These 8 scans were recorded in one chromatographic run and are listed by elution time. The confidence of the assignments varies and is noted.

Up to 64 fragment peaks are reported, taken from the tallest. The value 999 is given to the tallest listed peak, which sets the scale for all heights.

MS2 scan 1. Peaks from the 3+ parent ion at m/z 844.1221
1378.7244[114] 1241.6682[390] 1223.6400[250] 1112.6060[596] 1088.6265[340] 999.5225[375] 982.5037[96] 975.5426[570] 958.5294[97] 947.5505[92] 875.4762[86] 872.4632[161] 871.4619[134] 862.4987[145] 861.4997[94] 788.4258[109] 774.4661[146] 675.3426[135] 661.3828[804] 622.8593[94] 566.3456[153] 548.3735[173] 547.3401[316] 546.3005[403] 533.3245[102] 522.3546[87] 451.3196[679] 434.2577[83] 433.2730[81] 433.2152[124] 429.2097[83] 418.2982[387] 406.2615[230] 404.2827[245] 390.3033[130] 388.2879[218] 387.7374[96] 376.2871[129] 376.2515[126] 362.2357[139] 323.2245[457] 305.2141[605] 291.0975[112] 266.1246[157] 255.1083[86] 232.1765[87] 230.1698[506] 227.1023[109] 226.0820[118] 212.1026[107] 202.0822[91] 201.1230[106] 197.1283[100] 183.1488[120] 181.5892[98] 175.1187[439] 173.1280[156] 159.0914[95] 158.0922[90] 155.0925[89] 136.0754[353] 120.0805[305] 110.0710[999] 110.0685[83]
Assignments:
175.1187	y1 +R
433.2152	y4 +GSN
546.3005	y5 +L
675.3426	y6 +E
788.4258	y7 +L
418.2982	b1 +(+304.21)-I
547.3401	b2 +E
661.3828	b3 +N
774.4661	b4 +I
861.4997	b5 +S
975.5426	b6 +N
1088.6265	b7 +L
871.4619	b12^2
158.0922	y1-NH3
999.5225	y9-CH4SO
1112.6060	y10-CH4SO
390.3033	a1
947.5505	a6
173.1280	int. IS-CO
201.1230	int. IS
202.0822	int. SN
266.1246	int. HQ
429.2097	int. NISN
110.0710	immonium H
305.2141	cleaved tag
862.4987	b5 iso1
First choice: (+304.21)-IENISNLHQLQM(+15.99)LELGSNR selected as M+1
Posterior probability: 0.85
Other possibilities: (+304.21)-IENISNLH(+15.99)QLQMLELGSNR selected as M+1 (confidence 0.15)
The fragments leave the site open.
Mods: a TMTpro tag on the N-terminus and oxidation on M12
Chemical formula: C101[13C]7H182N30[15N]2O35S
Measured neutral mass: 2529.344 Da (M+1 peak)

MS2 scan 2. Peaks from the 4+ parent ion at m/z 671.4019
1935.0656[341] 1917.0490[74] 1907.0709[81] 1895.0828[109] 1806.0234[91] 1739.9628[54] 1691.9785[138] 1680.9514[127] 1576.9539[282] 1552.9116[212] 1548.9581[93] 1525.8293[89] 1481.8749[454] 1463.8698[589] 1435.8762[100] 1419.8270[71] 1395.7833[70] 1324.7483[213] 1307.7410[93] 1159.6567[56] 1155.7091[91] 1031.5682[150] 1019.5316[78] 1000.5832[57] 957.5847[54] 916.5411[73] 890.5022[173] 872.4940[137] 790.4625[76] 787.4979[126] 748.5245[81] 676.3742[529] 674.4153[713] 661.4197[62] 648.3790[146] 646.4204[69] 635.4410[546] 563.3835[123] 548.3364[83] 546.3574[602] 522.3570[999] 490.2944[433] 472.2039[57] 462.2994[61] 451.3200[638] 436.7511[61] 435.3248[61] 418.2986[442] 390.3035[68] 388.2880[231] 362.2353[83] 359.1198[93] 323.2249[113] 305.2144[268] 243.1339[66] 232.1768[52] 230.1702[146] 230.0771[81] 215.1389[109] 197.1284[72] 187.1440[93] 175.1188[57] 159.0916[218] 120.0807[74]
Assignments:
451.3200	y1 +K(+304.21)
522.3570	y2 +A
635.4410	y3 +L
748.5245	y4 +L
418.2986	b1 +(+304.21)-L
546.3574	b2 +Q
674.4153	b3 +Q
787.4979	b4 +L
916.5411	b5 +E
1031.5682	b6 +D
1463.8698	b7 +K(+304.21)
1576.9539	b8 +L
1691.9785	b9 +N(+0.98)
1806.0234	b10 +N
1935.0656	b11 +E
1917.0490	b11-H2O
390.3035	a1
646.4204	a3
1435.8762	a7
1548.9581	a8
1907.0709	a11
215.1389	int. LE-CO
230.0771	int. N(+0.98)N
243.1339	int. LE
359.1198	int. N(+0.98)NE
472.2039	int. LN(+0.98)NE
548.3364	int. DK(+304.21)
661.4197	int. DK(+304.21)L
790.4625	int. LEDK(+304.21)
305.2144	cleaved tag
First choice: (+304.21)-LQQLEDK(+304.21)LN(+0.98)NELLAK(+304.21)
Posterior probability: 0.60
Other possibilities: (+304.21)-LQQLEDK(+304.21)LNN(+0.98)ELLAK(+304.21) (confidence 0.35)
The fragments leave the site open.
Measured neutral mass: 2681.578 Da

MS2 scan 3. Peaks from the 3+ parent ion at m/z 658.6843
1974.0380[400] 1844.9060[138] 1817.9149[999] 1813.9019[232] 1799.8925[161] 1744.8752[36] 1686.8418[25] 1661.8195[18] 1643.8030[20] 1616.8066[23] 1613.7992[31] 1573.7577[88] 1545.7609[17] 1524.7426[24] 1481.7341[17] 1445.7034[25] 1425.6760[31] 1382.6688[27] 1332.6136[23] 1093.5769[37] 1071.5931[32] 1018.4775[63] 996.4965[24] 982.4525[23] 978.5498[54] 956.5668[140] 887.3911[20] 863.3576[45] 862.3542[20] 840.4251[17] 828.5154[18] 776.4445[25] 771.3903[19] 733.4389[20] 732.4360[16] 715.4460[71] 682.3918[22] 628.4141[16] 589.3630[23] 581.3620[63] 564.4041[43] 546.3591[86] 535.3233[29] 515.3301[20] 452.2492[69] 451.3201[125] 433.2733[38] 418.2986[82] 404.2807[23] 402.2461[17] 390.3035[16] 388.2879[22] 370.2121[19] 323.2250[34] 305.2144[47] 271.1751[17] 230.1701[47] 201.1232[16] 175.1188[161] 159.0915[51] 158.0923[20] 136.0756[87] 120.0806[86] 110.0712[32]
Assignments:
175.1188	y1 +R
828.5154	y6
956.5668	y7 +Q
1093.5769	y8 +D(+21.98)
771.3903	y12^2
433.2733	b1 +(+304.21)-Q
589.3630	b3 +VG
1018.4775	b6 +YED(+21.98)
1332.6136	b8 +QW
1445.7034	b9 +L
1573.7577	b10 +Q
1686.8418	b11 +L
158.0923	y1-NH3
271.1751	y2-NH3
1425.6760	y11-NH3
1524.7426	y12-NH3
1545.7609	a10
1974.0380	parent
136.0756	immonium Y
159.0915	immonium W
305.2144	cleaved tag
First choice: (+304.21)-QVGYEDQWLQLLR with a sodium ion in place of a proton (+21.982 Da); the site is not settled
Posterior probability: 0.90
Other possibilities: none in contention
Measured neutral mass: 1973.031 Da

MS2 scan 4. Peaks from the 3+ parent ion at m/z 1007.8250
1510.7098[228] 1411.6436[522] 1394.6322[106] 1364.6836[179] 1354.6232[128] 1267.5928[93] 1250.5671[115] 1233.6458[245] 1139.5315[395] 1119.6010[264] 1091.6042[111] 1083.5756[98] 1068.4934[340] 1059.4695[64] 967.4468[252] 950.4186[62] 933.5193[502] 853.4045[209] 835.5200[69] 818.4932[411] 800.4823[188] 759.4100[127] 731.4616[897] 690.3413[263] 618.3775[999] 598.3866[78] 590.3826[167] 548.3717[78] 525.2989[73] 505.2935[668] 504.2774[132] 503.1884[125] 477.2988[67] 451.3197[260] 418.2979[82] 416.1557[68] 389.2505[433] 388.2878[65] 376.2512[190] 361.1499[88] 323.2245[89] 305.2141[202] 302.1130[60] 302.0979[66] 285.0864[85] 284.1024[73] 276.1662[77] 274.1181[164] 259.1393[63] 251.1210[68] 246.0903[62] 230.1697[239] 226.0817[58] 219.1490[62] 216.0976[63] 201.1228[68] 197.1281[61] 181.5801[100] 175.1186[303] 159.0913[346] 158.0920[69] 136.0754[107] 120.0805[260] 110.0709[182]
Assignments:
175.1186	y1 +R
276.1662	y2 +T
389.2505	y3 +L
504.2774	y4 +D
690.3413	y6 +GE
853.4045	y7 +Y
967.4468	y8 +N
1068.4934	y9 +T
1139.5315	y10 +A
1267.5928	y11 +Q
1354.6232	y12 +S
1411.6436	y13 +G
1510.7098	y14 +V
376.2512	b1 +(+304.21)-A
505.2935	b2 +E
618.3775	b3 +I
731.4616	b4 +L
818.4932	b5 +S
933.5193	b6 +N(+0.98)
1119.6010	b7 +W
1233.6458	b8 +N
1364.6836	b9 +M
158.0920	y1-NH3
259.1393	y2-NH3
950.4186	y8-NH3
1250.5671	y11-NH3
800.4823	b5-H2O
477.2988	a2
590.3826	a3
1091.6042	a7
201.1228	int. LS
216.0976	int. SQ
246.0903	int. NM
274.1181	int. N(+0.98)W-CO
302.0979	int. GED
302.1130	int. N(+0.98)W
416.1557	int. N(+0.98)WN
503.1884	int. SN(+0.98)WN
120.0805	immonium F
136.0754	immonium Y
159.0913	immonium W
305.2141	cleaved tag
First choice: (+304.21)-AEILSN(+0.98)WNMFVGSQATNYGEDLTR
Posterior probability: 0.99
Other possibilities: none in contention
Mods: a TMTpro tag on the N-terminus and deamidation on N6
Chemical formula: C126[13C]7H202N32[15N]2O44S
Error: +0.7 ppm
Measured neutral mass: 3020.453 Da

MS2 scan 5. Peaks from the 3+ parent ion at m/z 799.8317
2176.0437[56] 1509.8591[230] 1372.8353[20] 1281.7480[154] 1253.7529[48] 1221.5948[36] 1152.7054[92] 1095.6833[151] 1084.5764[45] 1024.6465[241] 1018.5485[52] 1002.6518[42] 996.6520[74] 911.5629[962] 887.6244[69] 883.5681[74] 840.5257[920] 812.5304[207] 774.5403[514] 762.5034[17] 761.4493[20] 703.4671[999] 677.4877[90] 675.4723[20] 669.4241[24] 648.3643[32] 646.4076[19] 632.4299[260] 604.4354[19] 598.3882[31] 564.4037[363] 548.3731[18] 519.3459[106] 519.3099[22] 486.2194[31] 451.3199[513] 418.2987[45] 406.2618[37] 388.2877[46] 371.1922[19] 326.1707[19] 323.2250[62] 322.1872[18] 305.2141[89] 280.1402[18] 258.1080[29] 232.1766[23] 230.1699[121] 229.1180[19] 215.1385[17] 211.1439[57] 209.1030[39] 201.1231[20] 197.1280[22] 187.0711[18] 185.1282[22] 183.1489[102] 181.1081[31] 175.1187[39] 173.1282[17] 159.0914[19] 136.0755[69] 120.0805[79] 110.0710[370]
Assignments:
451.3199	y1 +K(+304.21)
564.4037	y2 +L
677.4877	y3 +I
774.5403	y4 +P
887.6244	y5 +L
1002.6518	y6 +D
1372.8353	y10
406.2618	b1 +(+304.21)-T
519.3459	b2 +L
632.4299	b3 +L
703.4671	b4 +A
840.5257	b5 +H
911.5629	b6 +A
1024.6465	b7 +I
1095.6833	b8 +A
1152.7054	b9 +G
1281.7480	b10 +E
1509.8591	b12 +LD
604.4354	a3
675.4723	a4
812.5304	a5
883.5681	a6
996.6520	a7
1253.7529	a10
181.1081	int. AH-CO
183.1489	int. LP-CO
185.1282	int. LA
187.0711	int. GE
201.1231	int. LD-CO
209.1030	int. AH
211.1439	int. LP
229.1180	int. LD
258.1080	int. AGE
280.1402	int. AHA
322.1872	int. LAH
326.1707	int. DLP
371.1922	int. IAGE
110.0710	immonium H
305.2141	cleaved tag
First choice: (+304.21)-TLLAHAIAGELDLPILK(+304.21) selected as M+1
Posterior probability: 0.99
Other possibilities: none in contention
Mods: a TMTpro tag on the N-terminus and a TMTpro tag on K17
Chemical formula: C99[13C]14H192N22[15N]4O29
Measured neutral mass: 2396.473 Da (M+1 peak)

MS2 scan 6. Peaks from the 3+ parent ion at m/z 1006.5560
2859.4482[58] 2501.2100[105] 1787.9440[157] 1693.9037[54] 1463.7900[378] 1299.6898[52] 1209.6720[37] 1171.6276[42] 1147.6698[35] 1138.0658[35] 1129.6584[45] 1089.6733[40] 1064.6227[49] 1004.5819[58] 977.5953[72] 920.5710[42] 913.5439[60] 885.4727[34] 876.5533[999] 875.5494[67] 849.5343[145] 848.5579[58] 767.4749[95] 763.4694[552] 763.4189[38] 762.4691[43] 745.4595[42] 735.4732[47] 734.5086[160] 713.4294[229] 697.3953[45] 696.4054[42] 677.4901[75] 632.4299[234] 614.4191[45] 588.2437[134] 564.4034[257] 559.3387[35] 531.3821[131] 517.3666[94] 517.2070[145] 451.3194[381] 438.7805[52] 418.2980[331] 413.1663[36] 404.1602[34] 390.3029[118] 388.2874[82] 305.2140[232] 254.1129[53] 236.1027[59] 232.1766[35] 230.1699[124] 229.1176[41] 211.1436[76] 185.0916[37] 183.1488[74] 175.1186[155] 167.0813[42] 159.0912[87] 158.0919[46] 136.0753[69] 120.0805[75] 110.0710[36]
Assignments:
451.3194	y1 +K(+304.21)
564.4034	y2 +L
677.4901	y3 +I
734.5086	y4 +G
849.5343	y5 +N(+0.98)
920.5710	y6 +A
977.5953	y7 +G
1064.6227	y8 +S
418.2980	b1 +(+304.21)-I
531.3821	b2 +I
632.4299	b3 +T
763.4694	b4 +M
876.5533	b5 +L
1147.6698	b8 +PSS
1463.7900	b11 +MNA
1209.6720	y9-H2O
614.4191	b3-H2O
745.4595	b4-H2O
1129.6584	b8-H2O
390.3029	a1
735.4732	a4
848.5579	a5
167.0813	int. PS-H2O
183.1488	int. LP-CO
185.0916	int. PS
211.1436	int. LP
229.1176	int. VE
404.1602	int. SMNA
517.2070	int. PSSMN
588.2437	int. PSSMNA
136.0753	immonium Y
305.2140	cleaved tag
First choice: (+304.21)-IITMLPSSMNAVEVYSGAN(+0.98)GILK(+304.21)
Posterior probability: 0.98
Other possibilities: none in contention
Mods: a TMTpro tag on the N-terminus, deamidation on N19 and a TMTpro tag on K23
Chemical formula: C122[13C]14H227N27[15N]4O40S2
Error: -0.4 ppm
Measured neutral mass: 3016.646 Da

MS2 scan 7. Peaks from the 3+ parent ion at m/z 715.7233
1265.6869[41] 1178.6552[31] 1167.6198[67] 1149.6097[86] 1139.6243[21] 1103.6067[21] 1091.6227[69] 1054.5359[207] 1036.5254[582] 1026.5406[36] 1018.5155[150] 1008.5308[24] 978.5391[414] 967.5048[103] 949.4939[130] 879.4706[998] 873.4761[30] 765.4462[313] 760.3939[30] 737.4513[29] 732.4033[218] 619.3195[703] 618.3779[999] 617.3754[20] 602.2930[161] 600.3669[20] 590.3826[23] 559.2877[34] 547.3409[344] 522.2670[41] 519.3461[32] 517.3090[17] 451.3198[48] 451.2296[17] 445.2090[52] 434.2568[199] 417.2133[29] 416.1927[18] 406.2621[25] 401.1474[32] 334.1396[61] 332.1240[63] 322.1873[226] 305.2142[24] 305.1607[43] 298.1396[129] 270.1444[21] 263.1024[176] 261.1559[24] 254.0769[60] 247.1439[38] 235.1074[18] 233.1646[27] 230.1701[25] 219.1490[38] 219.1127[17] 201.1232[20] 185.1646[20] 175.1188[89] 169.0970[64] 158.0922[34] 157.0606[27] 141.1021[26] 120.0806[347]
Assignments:
175.1188	y1 +R
322.1873	y2 +F
451.2296	y3 +E
522.2670	y4 +A
619.3195	y5 +P
732.4033	y6 +I
879.4706	y7 +F
978.5391	y8 +V
1091.6227	y9 +L
1178.6552	y10 +S
1265.6869	y11 +S
434.2568	b1 +(+304.21)-E
547.3409	b2 +I
618.3779	b3 +A
765.4462	b4 +F
967.5048	b6 +DS
1054.5359	b7 +S
1167.6198	b8 +L
158.0922	y1-NH3
305.1607	y2-NH3
602.2930	y5-NH3
600.3669	b3-H2O
949.4939	b6-H2O
1036.5254	b7-H2O
1149.6097	b8-H2O
406.2621	a1
519.3461	a2
590.3826	a3
737.4513	a4
1026.5406	a7
1139.6243	a8
141.1021	int. PA-CO
169.0970	int. PA
201.1232	int. SL
219.1127	int. AF
219.1490	int. VF-CO
235.1074	int. FD-CO
247.1439	int. VF
263.1024	int. FD
298.1396	int. PAE
334.1396	int. AFD
445.2090	int. PAEF
120.0806	immonium F
305.2142	cleaved tag
First choice: (+304.21)-EIAFDSSLVFIPAEFR
Posterior probability: 0.99
Other possibilities: none in contention
Mods: a TMTpro tag on the N-terminus
Chemical formula: C95[13C]7H154N20[15N]2O28
Error: +0.1 ppm
Measured neutral mass: 2144.148 Da

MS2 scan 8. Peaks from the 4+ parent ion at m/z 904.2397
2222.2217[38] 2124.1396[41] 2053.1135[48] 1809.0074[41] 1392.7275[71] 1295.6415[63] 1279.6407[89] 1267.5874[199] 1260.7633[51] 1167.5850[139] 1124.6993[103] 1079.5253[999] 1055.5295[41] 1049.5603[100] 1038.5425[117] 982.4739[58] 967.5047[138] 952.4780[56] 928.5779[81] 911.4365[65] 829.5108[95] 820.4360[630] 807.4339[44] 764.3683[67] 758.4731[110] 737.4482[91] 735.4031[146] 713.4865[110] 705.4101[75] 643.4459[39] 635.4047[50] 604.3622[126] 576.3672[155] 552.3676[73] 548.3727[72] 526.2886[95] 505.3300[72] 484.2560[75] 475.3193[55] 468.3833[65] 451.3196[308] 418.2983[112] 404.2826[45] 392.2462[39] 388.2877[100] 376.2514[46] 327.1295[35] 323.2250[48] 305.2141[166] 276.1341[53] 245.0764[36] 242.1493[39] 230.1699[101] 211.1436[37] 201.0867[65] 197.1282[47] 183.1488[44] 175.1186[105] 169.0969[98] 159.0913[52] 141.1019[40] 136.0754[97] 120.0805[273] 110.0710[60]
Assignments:
451.3196	y1 +K(+304.21)
552.3676	y2 +T
737.4482	y4 +GQ
376.2514	b1 +(+304.21)-A
475.3193	b2 +V
604.3622	b3 +E
735.4031	b4 +M
576.3672	a3
120.0805	immonium F
305.2141	cleaved tag
First choice: (+304.21)-AVEMSEEADILSVSQFQLAPAILQ(+0.98)GQTK(+304.21) selected as M+1
Posterior probability: 0.60
Other possibilities: (+304.21)-AVEMSEEADILSVSQFQ(+0.98)LAPAILQGQTK(+304.21) selected as M+1 (confidence 0.10); (+304.21)-AVEMSEEADILSVSQ(+0.98)FQLAPAILQGQTK(+304.21) selected as M+1 (confidence 0.10); other (confidence 0.20)
Measured neutral mass: 3612.930 Da (M+1 peak)

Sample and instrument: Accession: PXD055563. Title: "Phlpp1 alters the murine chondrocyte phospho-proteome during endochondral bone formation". Organism of origin: Mus musculus. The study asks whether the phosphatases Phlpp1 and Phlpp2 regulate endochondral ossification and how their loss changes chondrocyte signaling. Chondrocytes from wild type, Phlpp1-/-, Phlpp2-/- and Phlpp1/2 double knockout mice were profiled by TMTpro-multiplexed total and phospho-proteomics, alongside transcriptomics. The sample: material: chondrocytes; extract: total protein (unenriched); fraction: 07. Proteins were cut into peptides with trypsin. Spectra were acquired on Orbitrap Fusion Lumos.